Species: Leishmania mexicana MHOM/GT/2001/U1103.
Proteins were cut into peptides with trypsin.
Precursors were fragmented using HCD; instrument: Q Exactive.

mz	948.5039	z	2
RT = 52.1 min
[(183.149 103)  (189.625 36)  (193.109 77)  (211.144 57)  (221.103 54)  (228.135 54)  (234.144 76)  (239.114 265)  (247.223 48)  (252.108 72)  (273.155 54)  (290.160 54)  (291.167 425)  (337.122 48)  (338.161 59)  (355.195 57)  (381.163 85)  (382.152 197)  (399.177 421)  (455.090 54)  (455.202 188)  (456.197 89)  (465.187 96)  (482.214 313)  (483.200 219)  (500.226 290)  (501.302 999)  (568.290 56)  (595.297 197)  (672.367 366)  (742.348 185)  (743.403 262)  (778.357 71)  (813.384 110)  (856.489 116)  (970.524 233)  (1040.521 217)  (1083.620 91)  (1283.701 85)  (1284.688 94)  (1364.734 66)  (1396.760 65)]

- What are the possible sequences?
  FNHTIEALNLAGNPIGSK - firm, 99%

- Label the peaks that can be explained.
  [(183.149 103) [internal PI-CO]  (189.625 36) [?]  (193.109 77) [?]  (211.144 57) [internal PI]  (221.103 54) [internal HT-H2O]  (228.135 54) [internal LN]  (234.144 76) [y2+]  (239.114 265) [internal HT]  (247.223 48) [?]  (252.108 72) [internal NH]  (273.155 54) [y3-H2O+]  (290.160 54) [?]  (291.167 425) [y3+]  (337.122 48) [?]  (338.161 59) [?]  (355.195 57) [internal PIGS]  (381.163 85) [b3-H2O+]  (382.152 197) [b3-NH3+]  (399.177 421) [b3+]  (455.090 54) [?]  (455.202 188) [?]  (456.197 89) [?]  (465.187 96) [?]  (482.214 313) [b4-H2O+]  (483.200 219) [b4-NH3+]  (500.226 290) [b4+]  (501.302 999) [y5+]  (568.290 56) [b10-H2O++]  (595.297 197) [b5-H2O+]  (672.367 366) [y7+]  (742.348 185) [b6+]  (743.403 262) [y8+]  (778.357 71) [?]  (813.384 110) [b7+]  (856.489 116) [y9+]  (970.524 233) [y10+]  (1040.521 217) [b9+]  (1083.620 91) [y11+]  (1283.701 85) [y13+]  (1284.688 94) [?]  (1364.734 66) [?]  (1396.760 65) [y14+]]